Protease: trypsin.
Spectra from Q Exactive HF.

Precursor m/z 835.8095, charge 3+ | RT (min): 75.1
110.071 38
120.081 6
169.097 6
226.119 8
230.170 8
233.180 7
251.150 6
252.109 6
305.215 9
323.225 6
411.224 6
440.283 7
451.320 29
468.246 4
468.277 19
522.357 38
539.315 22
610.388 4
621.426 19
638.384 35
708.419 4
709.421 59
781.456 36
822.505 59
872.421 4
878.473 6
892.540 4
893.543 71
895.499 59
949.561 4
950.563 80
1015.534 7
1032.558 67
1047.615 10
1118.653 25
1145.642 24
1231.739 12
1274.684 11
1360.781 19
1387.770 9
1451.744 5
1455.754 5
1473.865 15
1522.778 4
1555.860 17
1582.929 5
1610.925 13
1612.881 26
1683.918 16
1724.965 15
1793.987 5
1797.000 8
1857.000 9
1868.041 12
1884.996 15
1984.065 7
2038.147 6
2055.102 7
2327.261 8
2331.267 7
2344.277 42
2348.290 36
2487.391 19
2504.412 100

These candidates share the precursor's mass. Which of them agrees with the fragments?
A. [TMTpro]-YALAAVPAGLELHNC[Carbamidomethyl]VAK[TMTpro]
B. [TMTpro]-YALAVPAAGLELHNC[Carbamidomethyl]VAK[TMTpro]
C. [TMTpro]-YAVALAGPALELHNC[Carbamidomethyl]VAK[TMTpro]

C
Matched b and y ions per candidate: 23 for A, 23 for B and 32 for C.

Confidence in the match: 99%
What each peak is: 451.32 -> y1; 522.36 -> y2; 621.43 -> y3; 781.46 -> y4; 895.50 -> y5; 1032.56 -> y6; 1145.64 -> y7; 1274.68 -> y8; 1387.77 -> y9; 1555.86 -> y11; 1612.88 -> y12; 1683.92 -> y13; 1797.00 -> y14; 1868.04 -> y15; 2038.15 -> y17; 468.28 -> b1; 539.32 -> b2; 638.38 -> b3; 709.42 -> b4; 822.51 -> b5; 893.54 -> b6; 950.56 -> b7; 1047.62 -> b8; 1118.65 -> b9; 1231.74 -> b10; 1360.78 -> b11; 1473.87 -> b12; 1610.93 -> b13; 1724.97 -> b14; 1885.00 -> b15; 1984.07 -> b16; 2055.10 -> b17; 878.47 -> y5-NH3; 1015.53 -> y6-NH3; 440.28 -> a1; 610.39 -> a3; 1582.93 -> a13; 1857.00 -> a15; 169.10 -> PA internal; 226.12 -> AGP internal; 251.15 -> LH internal; 252.11 -> HN internal; 411.22 -> PALE internal; 110.07 -> immonium H; 305.22 -> cleaved tag